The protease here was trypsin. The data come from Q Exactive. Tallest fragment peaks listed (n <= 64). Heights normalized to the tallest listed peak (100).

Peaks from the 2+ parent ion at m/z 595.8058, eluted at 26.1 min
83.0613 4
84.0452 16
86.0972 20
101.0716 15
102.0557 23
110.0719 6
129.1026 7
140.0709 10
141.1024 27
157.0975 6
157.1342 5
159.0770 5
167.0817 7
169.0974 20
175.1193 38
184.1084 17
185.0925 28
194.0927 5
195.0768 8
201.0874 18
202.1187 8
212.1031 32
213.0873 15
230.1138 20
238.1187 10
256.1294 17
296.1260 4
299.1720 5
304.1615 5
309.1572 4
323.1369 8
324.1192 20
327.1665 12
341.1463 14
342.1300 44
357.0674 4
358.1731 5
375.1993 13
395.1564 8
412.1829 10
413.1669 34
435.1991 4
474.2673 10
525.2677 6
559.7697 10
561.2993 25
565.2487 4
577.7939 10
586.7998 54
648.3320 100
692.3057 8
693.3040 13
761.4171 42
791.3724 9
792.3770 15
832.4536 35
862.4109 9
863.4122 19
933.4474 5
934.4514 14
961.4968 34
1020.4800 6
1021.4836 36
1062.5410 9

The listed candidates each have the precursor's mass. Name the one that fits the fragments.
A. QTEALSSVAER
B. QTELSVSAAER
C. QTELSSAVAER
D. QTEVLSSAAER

Option: A; peptide: QTEALSSVAER.

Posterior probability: 99%
Fragment assignments:
* 84.0452 = E-H2O immonium
* 86.0972 = L/I immonium
* 101.0716 = a(1)
* 102.0557 = E immonium
* 175.1193 = y(1)
* 201.0874 = internal EA
* 202.1187 = a(2)
* 212.1031 = b(2)-H2O
* 213.0873 = b(2)-NH3
* 230.1138 = b(2)
* 304.1615 = y(2)
* 341.1463 = b(3)-H2O
* 342.1300 = b(3)-NH3
* 358.1731 = y(3)-NH3
* 375.1993 = y(3)
* 412.1829 = b(4)-H2O
* 413.1669 = b(4)-NH3
* 474.2673 = y(4)
* 525.2677 = b(5)-H2O
* 561.2993 = y(5)
* 586.7998 = prec-H2O^2+
* 648.3320 = y(6)
* 761.4171 = y(7)
* 832.4536 = y(8)
* 961.4968 = y(9)
* 1062.5410 = y(10)